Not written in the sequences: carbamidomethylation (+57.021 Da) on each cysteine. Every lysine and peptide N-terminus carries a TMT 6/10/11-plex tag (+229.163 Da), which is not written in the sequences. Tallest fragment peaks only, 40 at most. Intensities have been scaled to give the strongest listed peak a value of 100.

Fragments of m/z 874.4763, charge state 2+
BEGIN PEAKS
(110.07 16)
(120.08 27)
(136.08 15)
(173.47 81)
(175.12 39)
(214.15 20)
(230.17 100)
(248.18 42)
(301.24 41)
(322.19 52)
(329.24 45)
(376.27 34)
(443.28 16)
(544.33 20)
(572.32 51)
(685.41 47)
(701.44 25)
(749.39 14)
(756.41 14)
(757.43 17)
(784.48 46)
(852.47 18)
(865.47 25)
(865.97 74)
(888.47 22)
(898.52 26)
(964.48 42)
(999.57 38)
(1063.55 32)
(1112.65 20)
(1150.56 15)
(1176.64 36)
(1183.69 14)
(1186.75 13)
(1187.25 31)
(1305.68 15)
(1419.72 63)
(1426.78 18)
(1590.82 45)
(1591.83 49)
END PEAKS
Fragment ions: {"230.17": "intact tag", "865.97": "prec-NH3++", "1419.72": "y12+", "322.19": "y2+", "572.32": "b3+", "685.41": "b4+", "784.48": "b5+", "329.24": "b1+", "964.48": "y8+", "301.24": "a1+", "175.12": "y1+", "999.57": "b7+", "1176.64": "y10+", "1063.55": "y9+", "120.08": "immonium F", "898.52": "b6+", "865.47": "prec-H2O++", "544.33": "a3+", "1112.65": "b8+", "1426.78": "b11+", "443.28": "b2+", "1305.68": "y11+", "1183.69": "b9+", "749.39": "y6+"}
Interpretation: VNELVNTIANEFR
Assignment confidence: 99%
Modified residues: only the fixed ones
Molecular formula: C74[13C]4H127N20[15N]O24
Error: -5.0 ppm
Matched intensity: 66%
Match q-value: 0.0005
Order not shown by the fragments: N10-E11

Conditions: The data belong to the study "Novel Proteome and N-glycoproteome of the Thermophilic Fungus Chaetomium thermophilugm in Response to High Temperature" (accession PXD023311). Organism: Thermochaetoides thermophila. Recorded for this sample: strain: CGMCC 3.17990; material: mycelium; medium: CCM medium; time: 3 days growth; temperature: 30, 50 and 55 °C mixed in one TMT set; fraction: 16. Proteins were subjected to digestion with trypsin. Note that the data were acquired on Q Exactive Plus with HCD fragmentation.